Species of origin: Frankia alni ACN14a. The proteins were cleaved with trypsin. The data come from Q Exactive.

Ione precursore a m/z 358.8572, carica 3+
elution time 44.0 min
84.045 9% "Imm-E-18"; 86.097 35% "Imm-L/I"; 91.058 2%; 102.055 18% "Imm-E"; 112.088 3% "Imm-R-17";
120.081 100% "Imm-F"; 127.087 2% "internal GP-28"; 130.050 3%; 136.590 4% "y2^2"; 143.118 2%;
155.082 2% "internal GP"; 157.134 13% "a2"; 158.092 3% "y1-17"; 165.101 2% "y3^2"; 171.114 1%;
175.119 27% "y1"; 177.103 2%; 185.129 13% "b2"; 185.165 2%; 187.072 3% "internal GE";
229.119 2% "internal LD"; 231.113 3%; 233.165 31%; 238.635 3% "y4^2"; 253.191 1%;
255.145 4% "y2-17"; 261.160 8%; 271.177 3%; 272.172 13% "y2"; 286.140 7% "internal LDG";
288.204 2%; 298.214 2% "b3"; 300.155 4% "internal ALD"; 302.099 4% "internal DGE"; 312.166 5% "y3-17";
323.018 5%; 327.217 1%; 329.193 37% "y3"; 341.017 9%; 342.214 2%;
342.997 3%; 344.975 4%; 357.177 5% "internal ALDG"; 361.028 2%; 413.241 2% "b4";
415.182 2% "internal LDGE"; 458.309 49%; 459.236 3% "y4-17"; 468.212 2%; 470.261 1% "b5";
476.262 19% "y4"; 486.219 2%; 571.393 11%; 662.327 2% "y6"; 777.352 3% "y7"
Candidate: LALDGEFGPR (high)
Mods: none
Molecular formula: C48H75N13O15
Monoisotopic mass: 1073.5506 Da
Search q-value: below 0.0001
Protein match: N-acetylmuramoyl-L-alanine amidase (Cell wall hydrolase) (Autolysin) (FRAAL2794, Q0RM14)
Location: 80-89
Protein's organism: Frankia alni
Precursor neutral mass: 1073.550 Da